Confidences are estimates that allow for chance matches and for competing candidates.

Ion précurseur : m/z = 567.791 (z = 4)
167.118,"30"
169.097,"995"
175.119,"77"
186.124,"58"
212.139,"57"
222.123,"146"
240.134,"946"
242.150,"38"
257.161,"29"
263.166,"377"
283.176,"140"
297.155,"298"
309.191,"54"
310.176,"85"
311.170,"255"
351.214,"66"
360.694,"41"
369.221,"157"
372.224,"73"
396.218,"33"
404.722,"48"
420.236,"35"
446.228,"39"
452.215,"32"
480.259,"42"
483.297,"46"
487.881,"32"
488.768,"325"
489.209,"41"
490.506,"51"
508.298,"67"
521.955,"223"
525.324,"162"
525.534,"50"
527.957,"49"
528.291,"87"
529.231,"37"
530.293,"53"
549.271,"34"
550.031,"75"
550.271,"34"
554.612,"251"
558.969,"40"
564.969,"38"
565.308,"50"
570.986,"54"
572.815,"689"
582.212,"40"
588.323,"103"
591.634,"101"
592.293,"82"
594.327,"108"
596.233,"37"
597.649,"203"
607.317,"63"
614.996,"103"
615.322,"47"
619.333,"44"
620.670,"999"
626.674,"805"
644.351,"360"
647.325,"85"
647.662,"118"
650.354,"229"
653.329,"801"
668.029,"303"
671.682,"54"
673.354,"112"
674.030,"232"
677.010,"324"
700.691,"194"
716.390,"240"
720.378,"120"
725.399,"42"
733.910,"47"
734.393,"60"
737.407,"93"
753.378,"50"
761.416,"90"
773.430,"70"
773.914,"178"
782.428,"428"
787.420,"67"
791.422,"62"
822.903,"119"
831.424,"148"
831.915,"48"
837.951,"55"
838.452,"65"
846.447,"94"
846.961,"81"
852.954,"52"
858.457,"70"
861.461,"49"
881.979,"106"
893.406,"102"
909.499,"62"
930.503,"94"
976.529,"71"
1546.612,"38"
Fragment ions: 175.119 [y1 +R]; 369.221 [y3 +PP]; 525.324 [y4 +R]; 263.166 [y4++]; 737.407 [y6 +PD]; 404.722 [y7++ +A]; 976.529 [y9 +PA]; 488.768 [y9++]; 572.815 [y11++ +PA]; 831.424 [y15++]; 554.612 [y15+++]; 653.329 [y18+++ +PAQ]; 677.010 [y19+++ +A]; 700.691 [y20+++ +A]; 550.031 [y21++++ +P]; 169.097 [b2 +AP]; 240.134 [b3 +A]; 311.170 [b4 +A]; 607.317 [b7 +PAQ]; 351.214 [y3-H2O]; 508.298 [y4-NH3]; 720.378 [y6-NH3]; 360.694 [y6-NH3++]; 791.422 [y7-NH3]; 861.461 [y8-H2O]; 480.259 [y9-NH3++]; 733.910 [y14-H3PO4++]; 782.428 [y15-H3PO4++]; 822.903 [y15-NH3++]; 846.447 [y16-H3PO4++]; 881.979 [y17-H3PO4++]; 930.503 [y18-H3PO4++]; 222.123 [b3-H2O]; 212.139 [a3]; 283.176 [a4]; 297.155 [internal-PAQ]; 452.215 [internal-PAAPD]
Call: APAAPAQPPRS(ph)PAPAAPDRPPR [0.95]
Modifications: phosphorylation on S11 | Monoisotopic mass: 2267.1324 Da | Intensity explained: 54% | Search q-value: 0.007 | Protein's organism: Canis lupus | Precursor neutral mass: 2267.135 Da | Stretches of unproven order: P5-Q7, P8-S11, P12-A13, P14-A15, P17-D18

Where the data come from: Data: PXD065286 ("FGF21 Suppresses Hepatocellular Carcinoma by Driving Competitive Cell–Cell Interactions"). organism=Canis lupus familiaris. Sample conditions: strain: MDCK; material: cells; genotype: FLAG-tagged ASK1 stable expression with tetracycline-inducible Scrib shRNA; extract: biotin switch, anti-FLAG immunoprecipitation of ASK1, trypsin digest. The proteins were cleaved with trypsin. Data were collected on Q Exactive.